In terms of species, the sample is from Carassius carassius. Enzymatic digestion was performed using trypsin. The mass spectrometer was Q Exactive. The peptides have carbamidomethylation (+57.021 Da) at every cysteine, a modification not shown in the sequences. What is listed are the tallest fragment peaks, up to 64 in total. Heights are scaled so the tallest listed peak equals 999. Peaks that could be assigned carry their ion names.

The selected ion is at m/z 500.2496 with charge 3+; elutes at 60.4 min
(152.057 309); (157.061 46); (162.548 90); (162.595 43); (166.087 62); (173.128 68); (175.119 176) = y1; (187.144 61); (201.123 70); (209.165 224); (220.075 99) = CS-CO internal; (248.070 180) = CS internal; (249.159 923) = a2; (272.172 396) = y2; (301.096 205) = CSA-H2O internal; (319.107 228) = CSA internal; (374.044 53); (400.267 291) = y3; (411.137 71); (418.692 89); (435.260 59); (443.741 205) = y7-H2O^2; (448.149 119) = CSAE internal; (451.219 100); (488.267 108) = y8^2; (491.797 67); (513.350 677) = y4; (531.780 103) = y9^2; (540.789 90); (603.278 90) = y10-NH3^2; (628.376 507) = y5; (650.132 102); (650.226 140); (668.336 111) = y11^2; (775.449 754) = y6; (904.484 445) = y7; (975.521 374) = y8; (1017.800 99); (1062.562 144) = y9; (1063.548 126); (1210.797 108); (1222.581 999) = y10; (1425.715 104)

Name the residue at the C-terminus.
R (arginine).

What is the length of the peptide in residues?
Length: 12 residues.

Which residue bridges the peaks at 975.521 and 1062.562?
The difference is 87.041, which corresponds to serine (S), residue mass 87.032.

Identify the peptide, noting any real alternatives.
#1 YICSAEFDIKPR [99%]

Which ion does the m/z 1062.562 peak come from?
You are looking at y9 at m/z 1062.562, which corresponds to the last 9 residues (SAEFDIKPR), charge 1+.

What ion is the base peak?
That peak, m/z 1222.581, is y10: the last 10 residues (CSAEFDIKPR), charge 1+.